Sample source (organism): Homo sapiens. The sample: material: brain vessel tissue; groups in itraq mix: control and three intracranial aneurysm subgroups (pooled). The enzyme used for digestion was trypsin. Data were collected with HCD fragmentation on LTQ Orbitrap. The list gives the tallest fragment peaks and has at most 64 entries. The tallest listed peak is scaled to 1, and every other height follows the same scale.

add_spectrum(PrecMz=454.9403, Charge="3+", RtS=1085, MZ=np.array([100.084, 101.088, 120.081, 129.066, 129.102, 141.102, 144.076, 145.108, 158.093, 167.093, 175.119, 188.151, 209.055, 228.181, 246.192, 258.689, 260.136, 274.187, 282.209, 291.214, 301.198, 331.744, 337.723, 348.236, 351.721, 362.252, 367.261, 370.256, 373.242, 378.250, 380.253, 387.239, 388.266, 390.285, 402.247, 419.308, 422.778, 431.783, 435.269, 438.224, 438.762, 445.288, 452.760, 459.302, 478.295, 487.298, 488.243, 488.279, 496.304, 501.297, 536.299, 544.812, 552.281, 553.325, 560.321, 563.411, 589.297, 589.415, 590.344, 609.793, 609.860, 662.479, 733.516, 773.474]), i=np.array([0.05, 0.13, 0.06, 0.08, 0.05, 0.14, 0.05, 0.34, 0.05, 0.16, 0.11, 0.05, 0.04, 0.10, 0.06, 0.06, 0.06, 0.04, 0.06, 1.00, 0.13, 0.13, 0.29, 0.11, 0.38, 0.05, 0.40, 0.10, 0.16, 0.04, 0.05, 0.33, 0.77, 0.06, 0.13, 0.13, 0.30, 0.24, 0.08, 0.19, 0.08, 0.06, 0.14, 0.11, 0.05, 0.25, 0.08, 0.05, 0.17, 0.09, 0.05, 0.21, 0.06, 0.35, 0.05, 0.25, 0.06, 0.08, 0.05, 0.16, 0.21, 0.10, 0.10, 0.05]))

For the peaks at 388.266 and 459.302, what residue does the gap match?
Observed difference: 71.036. Matching residue: alanine (A). Residue mass: 71.037.

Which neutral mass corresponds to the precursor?
1361.799 Da, the result of (m/z minus 1.00728) times 3.

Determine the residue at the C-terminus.
Lysine, symbol K.

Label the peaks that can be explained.
291.214 y1, 388.266 y2, 459.302 y3, 590.344 y4, 560.321 y7++, 258.689 b2++, 351.721 b3++, 773.474 b4, 387.239 b4++, 452.760 b5++, 488.279 b6++, 274.187 y1-NH3, 370.256 y2-H2O, 145.108 intact tag

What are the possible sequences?
(itraq4)-VK(itraq4)E(cam)AMAPK(itraq4) (0.90)